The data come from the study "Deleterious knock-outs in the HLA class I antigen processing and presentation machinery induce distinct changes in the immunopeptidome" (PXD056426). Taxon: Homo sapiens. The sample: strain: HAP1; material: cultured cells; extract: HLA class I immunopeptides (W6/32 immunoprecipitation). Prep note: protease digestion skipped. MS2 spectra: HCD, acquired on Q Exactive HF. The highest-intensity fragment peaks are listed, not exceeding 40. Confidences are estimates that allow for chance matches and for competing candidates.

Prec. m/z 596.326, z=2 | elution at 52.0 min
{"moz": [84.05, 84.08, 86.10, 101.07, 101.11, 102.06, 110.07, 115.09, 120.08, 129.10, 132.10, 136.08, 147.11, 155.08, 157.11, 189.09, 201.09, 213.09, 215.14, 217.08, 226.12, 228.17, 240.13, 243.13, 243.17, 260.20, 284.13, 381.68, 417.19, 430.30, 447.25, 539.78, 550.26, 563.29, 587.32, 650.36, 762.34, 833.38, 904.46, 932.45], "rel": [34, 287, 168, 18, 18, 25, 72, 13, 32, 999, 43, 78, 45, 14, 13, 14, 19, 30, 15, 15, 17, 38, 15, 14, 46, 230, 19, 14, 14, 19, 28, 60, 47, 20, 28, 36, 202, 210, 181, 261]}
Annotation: 132.10 = y1 +I, 260.20 = y2 +K, 430.30 = y4 +AV, 550.26 = b4, 762.34 = b6 +PD, 381.68 = b6^2+, 833.38 = b7 +A, 417.19 = b7^2+, 932.45 = b8 +V, 243.17 = y2-NH3, 904.46 = a8, 587.32 = p-H2O^2+, 284.13 = int PDA, 84.05 = imm. E-H2O, 84.08 = imm. K-NH3, 86.10 = imm. L/I, 101.11 = imm. K, 102.06 = imm. E, 136.08 = imm. Y
Suggested sequence: RETYPDAVKI
Assignment confidence: 99%
Backbone bonds with an ion: 5 of 9
Source protein: Non-structural maintenance of chromosomes element 1 homolog (NSMCE1, Q8WV22)
Measured neutral mass: 1190.637 Da
Order taken from the database: R1-Y4, P5-D6